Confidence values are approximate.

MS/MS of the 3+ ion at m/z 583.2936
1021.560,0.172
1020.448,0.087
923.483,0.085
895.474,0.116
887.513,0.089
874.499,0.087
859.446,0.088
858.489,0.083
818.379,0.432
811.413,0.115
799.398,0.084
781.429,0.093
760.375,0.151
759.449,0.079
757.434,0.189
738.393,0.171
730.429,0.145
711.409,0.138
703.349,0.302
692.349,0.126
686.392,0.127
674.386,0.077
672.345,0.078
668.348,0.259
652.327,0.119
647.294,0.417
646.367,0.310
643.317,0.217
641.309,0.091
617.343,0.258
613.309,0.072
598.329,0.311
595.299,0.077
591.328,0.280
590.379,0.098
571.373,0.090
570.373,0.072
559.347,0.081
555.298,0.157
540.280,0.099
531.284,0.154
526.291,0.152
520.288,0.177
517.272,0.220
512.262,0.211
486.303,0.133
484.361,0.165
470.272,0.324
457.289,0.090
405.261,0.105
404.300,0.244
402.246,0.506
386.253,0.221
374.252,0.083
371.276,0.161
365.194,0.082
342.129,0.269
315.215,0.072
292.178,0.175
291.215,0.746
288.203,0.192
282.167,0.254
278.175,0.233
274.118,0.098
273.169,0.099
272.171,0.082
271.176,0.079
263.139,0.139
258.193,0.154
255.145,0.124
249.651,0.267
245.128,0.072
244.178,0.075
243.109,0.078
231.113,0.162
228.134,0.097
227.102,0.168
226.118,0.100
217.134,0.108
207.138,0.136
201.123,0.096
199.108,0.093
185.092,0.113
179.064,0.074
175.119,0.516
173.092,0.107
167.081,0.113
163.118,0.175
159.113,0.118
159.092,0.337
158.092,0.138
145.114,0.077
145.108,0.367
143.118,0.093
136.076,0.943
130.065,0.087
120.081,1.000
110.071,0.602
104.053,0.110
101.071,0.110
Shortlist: {"(+144.10)-HPFFSGIDWDNIR": "99%"}
Elemental formula: C79[13C]3H114N21[15N]O21
Calculated mass: 1746.8600 Da
Error: -0.6 ppm
Backbone bonds with an ion: 8 of 12
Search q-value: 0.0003
From protein: Serine/threonine-protein kinase MRCK alpha (Cdc42bpa, Q3UU96)
Protein positions: 340-352
Taxon: Mus musculus
Precursor neutral mass: 1746.859 Da
Order taken from the database: P2-F3, F4-I7
Ion assignments:
175.119	y1
288.203	y2
402.246	y3
517.272	y4
703.349	y5
818.379	y6
282.167	b1
526.291	b3
158.092	y1-NH3
271.176	y2-NH3
799.398	b6-H2O
110.071	Imm-H
120.081	Imm-F
159.092	Imm-W
145.108	intact tag

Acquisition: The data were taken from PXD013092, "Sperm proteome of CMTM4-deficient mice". This one is from Mus musculus. Recorded for this sample: material: sperm; itraq mix: Cmtm4 knockout and wild type. Digestion: trypsin. MS instrument: Q Exactive.